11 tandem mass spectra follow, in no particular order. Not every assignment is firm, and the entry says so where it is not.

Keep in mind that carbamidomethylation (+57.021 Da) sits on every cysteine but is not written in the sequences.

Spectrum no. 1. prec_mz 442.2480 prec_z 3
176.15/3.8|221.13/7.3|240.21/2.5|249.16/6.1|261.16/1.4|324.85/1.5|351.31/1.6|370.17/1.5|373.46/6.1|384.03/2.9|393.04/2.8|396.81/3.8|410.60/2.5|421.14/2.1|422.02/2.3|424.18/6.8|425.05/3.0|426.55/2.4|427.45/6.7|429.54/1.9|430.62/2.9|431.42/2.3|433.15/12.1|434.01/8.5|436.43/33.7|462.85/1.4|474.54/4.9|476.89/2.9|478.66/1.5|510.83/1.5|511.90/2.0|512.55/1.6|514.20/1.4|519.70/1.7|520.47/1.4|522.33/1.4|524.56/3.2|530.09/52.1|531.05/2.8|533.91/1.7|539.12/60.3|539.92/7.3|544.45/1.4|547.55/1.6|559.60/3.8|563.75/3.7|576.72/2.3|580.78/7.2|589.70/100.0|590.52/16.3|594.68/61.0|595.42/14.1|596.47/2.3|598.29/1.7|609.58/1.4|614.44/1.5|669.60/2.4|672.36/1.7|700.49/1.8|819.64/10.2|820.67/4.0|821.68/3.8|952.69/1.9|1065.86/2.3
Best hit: FTEKPYWIIK
Match confidence: confident
Explained intensity: 56% | Residues the ladder does not order: P5-Y6, I9-K10
Peak labels:
249.16 → b2
373.46 → y3
384.03 → b6++
410.60 → y6++
436.43 → prec-H2O+++
474.54 → y7++
476.89 → b7++
530.09 → y8-H2O++
539.12 → y8++
559.60 → y4
589.70 → y9++
819.64 → y6
820.67 → y6 iso1
1065.86 → b8

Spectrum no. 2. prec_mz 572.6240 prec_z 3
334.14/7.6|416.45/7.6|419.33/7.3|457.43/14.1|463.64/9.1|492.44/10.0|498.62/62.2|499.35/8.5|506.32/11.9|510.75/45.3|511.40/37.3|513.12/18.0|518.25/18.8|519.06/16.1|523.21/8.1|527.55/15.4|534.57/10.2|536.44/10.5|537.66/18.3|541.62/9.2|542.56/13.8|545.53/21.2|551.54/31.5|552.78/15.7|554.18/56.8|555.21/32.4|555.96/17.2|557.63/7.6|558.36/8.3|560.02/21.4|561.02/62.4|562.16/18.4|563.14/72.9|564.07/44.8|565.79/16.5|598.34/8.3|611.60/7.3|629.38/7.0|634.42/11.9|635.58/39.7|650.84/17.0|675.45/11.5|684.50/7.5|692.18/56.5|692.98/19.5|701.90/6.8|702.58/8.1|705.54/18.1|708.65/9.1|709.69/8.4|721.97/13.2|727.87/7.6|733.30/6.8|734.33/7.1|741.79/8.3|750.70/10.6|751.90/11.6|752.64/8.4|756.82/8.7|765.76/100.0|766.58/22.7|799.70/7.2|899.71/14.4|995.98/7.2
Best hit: GEM[Oxidation]LDLQHAAAFLQR
Match confidence: confident
Explained intensity: 34% | Residues the ladder does not order: G1-E2, D5-L6, H8-A9, L13-R15
Peak labels:
334.14 → b3
416.45 → y3
457.43 → y8++
506.32 → b9++
510.75 → y13+++
541.62 → b10++
563.14 → y4
634.42 → y5
635.58 → y11++
650.84 → b12++
675.45 → b6
692.18 → y12++
705.54 → y6
765.76 → y13++

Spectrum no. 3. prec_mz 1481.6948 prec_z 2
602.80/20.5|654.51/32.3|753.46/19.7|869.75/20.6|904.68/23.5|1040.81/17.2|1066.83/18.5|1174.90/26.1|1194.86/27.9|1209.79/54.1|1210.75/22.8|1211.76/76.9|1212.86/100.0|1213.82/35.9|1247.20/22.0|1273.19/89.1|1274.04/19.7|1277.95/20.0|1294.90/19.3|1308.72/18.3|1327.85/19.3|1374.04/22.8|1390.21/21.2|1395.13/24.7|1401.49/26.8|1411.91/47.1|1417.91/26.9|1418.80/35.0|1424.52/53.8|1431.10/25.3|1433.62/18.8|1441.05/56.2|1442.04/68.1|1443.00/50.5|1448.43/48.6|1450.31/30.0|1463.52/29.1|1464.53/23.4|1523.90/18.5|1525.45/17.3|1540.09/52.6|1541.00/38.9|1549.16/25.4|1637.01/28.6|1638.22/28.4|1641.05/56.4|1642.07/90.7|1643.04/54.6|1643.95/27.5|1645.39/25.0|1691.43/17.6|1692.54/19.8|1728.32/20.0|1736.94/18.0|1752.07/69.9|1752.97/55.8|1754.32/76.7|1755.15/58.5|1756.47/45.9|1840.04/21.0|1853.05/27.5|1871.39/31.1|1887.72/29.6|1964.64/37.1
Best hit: [Acetyl]-SSSDKPSSIYDITVNDATGNDVSLGSYK
Match confidence: probable
Explained intensity: 35% | From protein: Glutathione peroxidase (SELMODRAFT_75178, D8QP17) | Location: 2-29 | Taxon: Selaginella moellendorffii | Residues the ladder does not order: S1-S2, S3-D11, A17-D21, S23-K28
Peak labels:
654.51 → y6
753.46 → y7
1066.83 → a10
1194.86 → y12-NH3
1209.79 → b11
1210.75 → b11 iso1
1211.76 → y12
1294.90 → a12
1308.72 → y13-H2O
1374.04 → y26++
1441.05 → y14
1540.09 → y15
1541.00 → y15 iso1
1637.01 → b15
1641.05 → y16
1752.07 → b16
1752.97 → b16 iso1
1754.32 → y17
1755.15 → y17 iso1

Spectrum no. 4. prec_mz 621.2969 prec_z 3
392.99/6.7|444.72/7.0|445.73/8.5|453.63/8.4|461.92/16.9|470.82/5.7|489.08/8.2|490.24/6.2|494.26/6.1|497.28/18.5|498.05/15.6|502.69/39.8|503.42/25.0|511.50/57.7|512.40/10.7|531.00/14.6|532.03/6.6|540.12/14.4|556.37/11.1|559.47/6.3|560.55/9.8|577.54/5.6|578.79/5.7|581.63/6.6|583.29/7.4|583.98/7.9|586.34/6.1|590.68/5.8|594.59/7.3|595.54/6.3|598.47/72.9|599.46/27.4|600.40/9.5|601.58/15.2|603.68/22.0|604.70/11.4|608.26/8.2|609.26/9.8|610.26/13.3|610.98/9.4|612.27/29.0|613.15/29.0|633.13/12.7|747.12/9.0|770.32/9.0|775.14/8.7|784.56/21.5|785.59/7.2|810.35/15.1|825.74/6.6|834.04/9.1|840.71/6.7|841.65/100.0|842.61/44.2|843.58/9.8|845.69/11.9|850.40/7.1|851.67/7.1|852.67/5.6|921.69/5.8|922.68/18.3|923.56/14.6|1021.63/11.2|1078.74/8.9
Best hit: MTHYFNQVGWPDAAPK
Match confidence: probable
Explained intensity: 48% | Residues the ladder does not order: M1-H3, Y4-Q7, P11-A14, P15-K16
Peak labels:
392.99 → y7++
461.92 → b7++ or y9-H2O++
470.82 → y9++
511.50 → b8++
531.00 → b9-H2O++
540.12 → b9++
598.47 → y6
599.46 → y6 iso1
633.13 → b10++
747.12 → y13++
784.56 → y7
785.59 → y7 iso1
810.35 → b14++
841.65 → y8
842.61 → y8 iso1
922.68 → b7 or y9-H2O
1021.63 → b8
1078.74 → b9

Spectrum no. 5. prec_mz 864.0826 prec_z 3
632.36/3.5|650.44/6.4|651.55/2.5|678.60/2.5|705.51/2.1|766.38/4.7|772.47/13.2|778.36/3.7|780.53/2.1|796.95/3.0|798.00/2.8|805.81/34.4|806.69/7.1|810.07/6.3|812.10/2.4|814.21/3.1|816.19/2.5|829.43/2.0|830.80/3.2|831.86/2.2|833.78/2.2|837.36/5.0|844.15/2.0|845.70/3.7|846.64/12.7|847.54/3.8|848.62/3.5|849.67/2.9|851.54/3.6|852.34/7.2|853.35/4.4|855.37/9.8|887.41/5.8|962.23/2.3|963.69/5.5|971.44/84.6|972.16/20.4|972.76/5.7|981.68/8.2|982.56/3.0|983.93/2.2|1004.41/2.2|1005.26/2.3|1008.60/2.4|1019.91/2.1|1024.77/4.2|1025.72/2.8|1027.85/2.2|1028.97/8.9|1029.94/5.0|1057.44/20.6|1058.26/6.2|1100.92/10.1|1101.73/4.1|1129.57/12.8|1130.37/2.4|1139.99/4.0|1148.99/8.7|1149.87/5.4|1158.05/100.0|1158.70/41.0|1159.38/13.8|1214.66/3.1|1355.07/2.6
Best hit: YLGGSGDPAYPGGIFNPFGFGKDEK
Match confidence: probable
Explained intensity: 32% | Residues the ladder does not order: Y1-L2, G3-S5, P8-Y10, P11-F18, G19-K25
Peak labels:
772.47 → y23+++
780.53 → y7
805.81 → y15++
971.44 → y18++
981.68 → b10
982.56 → b10 iso1
1028.97 → y19++
1057.44 → y20++
1100.92 → b22++ or y21++

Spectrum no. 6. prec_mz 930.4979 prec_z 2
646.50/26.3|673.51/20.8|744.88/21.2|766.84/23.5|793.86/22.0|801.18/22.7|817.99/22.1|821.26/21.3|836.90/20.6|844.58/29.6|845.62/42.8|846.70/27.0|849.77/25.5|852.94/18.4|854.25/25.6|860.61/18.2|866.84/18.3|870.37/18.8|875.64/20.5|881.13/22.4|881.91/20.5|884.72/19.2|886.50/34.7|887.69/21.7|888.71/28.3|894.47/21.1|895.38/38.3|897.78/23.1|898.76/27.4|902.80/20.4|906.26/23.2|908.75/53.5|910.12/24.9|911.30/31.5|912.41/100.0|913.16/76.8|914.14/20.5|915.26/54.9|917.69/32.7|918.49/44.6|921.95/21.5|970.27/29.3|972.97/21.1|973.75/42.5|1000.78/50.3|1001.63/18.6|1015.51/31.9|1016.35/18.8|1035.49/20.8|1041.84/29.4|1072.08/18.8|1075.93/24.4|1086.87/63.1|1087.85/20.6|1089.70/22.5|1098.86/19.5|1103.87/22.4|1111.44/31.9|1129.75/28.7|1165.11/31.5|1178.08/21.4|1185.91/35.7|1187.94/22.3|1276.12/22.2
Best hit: VPEGEYVLQTAAASVLGR
Match confidence: probable
Explained intensity: 16% | From protein: Enoyl reductase (ER) domain-containing protein (SELMODRAFT_438497, D8QYJ4) | Location: 141-158 | Taxon: Selaginella moellendorffii | Residues the ladder does not order: P2-Y6, T10-A11, A12-R18
Peak labels:
673.51 → y7
845.62 → y9
846.70 → y9 iso1
881.13 → y17++
921.95 → prec-H2O++
973.75 → y10
1086.87 → y11
1087.85 → y11 iso1
1185.91 → y12

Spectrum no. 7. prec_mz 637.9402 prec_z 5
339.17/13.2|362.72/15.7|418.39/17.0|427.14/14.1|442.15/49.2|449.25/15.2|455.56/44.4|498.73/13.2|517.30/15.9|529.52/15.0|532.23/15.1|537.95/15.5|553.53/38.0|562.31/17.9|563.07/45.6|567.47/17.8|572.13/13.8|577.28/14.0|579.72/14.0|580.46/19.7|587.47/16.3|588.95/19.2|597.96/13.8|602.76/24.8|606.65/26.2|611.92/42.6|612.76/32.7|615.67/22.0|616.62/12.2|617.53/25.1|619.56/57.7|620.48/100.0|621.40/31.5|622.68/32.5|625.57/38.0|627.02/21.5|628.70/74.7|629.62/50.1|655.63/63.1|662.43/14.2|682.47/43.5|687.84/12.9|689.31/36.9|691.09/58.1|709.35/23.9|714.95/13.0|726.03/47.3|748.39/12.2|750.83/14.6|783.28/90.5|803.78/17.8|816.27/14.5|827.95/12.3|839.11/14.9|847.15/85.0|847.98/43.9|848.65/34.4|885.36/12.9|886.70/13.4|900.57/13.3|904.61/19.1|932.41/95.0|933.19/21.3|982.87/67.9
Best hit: KSHAEGLLSSLVTGLQDFQTVTDKESVAPK
Match confidence: probable
Explained intensity: 23% | From protein: peptidylprolyl isomerase (SELMODRAFT_413851, D8RQF0) | Location: 434-463 | Taxon: Selaginella moellendorffii | Residues the ladder does not order: K1-L11, Q16-K30
Peak labels:
562.31 → b11++
611.92 → b12++
655.63 → y18+++
662.43 → b13++
691.09 → b14++
847.15 → y15++
932.41 → y17++
982.87 → y18++

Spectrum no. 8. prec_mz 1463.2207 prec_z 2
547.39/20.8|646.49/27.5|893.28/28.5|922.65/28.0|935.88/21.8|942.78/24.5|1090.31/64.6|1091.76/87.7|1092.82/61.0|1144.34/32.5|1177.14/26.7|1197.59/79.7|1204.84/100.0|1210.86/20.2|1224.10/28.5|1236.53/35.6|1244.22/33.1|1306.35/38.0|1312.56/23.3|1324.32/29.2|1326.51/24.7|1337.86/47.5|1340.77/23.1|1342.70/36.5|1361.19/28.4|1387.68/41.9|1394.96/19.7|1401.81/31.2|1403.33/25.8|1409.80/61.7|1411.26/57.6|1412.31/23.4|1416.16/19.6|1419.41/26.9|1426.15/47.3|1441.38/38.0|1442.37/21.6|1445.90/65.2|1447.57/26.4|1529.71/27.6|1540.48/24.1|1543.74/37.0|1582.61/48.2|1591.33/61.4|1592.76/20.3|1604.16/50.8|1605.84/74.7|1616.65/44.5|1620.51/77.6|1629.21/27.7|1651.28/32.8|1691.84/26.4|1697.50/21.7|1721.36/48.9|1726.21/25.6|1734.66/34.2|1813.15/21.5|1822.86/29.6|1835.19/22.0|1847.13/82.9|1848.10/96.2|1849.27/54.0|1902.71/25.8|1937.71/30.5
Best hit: VAEALEYGM[Oxidation]VGWNEGVISTEVAPFGGVK
Match confidence: possible
Peak labels:
1091.76 → y11
1092.82 → y11 iso1
1204.84 → y12
1604.16 → y16
1605.84 → b15-NH3
1847.13 → y18
1848.10 → y18 iso1

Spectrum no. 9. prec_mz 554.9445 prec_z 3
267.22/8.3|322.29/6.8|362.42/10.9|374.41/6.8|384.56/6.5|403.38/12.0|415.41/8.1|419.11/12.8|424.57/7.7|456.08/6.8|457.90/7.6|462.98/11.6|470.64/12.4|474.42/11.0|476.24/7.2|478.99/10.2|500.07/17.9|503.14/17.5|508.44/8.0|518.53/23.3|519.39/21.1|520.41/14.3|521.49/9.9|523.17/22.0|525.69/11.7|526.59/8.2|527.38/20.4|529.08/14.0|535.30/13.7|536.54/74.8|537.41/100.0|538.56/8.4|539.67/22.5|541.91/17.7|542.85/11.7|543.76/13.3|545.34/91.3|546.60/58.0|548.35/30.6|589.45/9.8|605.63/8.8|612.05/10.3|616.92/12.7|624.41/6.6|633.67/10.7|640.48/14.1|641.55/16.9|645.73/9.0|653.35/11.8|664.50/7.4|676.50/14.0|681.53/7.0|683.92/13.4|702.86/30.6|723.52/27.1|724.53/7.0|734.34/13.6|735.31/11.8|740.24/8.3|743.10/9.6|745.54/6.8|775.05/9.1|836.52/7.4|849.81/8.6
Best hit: IADPAVGVISVNYNAC
Match confidence: probable
Explained intensity: 10% | Residues the ladder does not order: I1-V8, S10-N12, Y13-A15
Peak labels:
362.42 → b8++
419.11 → b9++
527.38 → y4
641.55 → y5 or b13-H2O++
723.52 → b8
724.53 → b8 iso1
743.10 → b15++
836.52 → b9

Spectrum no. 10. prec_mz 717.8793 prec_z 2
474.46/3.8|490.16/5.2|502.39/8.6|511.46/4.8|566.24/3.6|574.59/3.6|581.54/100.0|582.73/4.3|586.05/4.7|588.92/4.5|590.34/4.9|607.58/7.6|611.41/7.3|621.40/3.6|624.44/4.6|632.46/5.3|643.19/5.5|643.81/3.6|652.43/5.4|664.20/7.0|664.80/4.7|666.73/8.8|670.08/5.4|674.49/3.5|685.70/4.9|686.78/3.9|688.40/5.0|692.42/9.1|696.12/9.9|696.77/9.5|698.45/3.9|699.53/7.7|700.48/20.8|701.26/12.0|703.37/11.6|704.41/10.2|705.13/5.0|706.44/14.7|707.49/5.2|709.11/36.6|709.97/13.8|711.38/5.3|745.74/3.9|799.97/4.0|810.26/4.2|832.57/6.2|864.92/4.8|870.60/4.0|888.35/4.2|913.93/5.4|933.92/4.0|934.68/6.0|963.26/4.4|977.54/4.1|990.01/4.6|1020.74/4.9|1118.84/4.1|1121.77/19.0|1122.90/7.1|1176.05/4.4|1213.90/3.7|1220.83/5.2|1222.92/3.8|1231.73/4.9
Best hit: TLVTEM[Oxidation]LEGAGLGK
Match confidence: probable
Explained intensity: 14% | Residues the ladder does not order: T1-V3, T4-E8, G9-L12, G13-K14
Peak labels:
502.39 → y6
709.11 → prec-H2O++
1121.77 → y11
1122.90 → y11 iso1
1231.73 → b12

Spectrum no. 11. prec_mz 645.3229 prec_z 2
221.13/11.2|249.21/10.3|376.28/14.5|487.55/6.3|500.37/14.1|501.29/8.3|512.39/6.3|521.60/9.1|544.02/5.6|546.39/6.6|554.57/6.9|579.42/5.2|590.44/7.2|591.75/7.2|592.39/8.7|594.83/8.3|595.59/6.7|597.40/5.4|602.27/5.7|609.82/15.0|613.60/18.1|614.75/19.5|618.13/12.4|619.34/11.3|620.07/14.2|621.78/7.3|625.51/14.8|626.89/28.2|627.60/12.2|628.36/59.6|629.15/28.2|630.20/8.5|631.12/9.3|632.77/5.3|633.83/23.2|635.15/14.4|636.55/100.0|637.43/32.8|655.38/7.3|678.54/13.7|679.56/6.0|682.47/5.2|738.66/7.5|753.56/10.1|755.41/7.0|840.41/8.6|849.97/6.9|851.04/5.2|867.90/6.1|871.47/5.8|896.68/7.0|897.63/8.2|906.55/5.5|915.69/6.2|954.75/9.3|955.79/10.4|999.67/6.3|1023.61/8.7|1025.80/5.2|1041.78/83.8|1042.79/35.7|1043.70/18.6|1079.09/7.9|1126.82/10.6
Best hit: TFSNSYTITQK
Match confidence: confident
Explained intensity: 37% | Residues the ladder does not order: T7-I8, T9-K11
Peak labels:
221.13 → a2
249.21 → b2
376.28 → y3
521.60 → y9++
590.44 → y5
594.83 → y10++
636.55 → prec-H2O++
682.47 → b6-H2O
753.56 → y6
840.41 → y7
896.68 → b8-H2O
954.75 → y8
1023.61 → y9-H2O
1041.78 → y9
1042.79 → y9 iso1

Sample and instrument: The sample was sourced from Selaginella moellendorffii. Native extract in Tris/NaCl/NP40 buffer; SEC or triple-column ion exchange (PolyWax, PolyWax, PolyCAT) HPLC fractionation; SP3 or ultrafiltration buffer exchange, reduction/alkylation, trypsin digest, C18 desalting; 75 min data-dependent LC-MS/MS on Orbitrap Fusion/Lumos. Protease: trypsin. The instrument used was Orbitrap Fusion Lumos. Fragment tolerance: 0.5 m/z.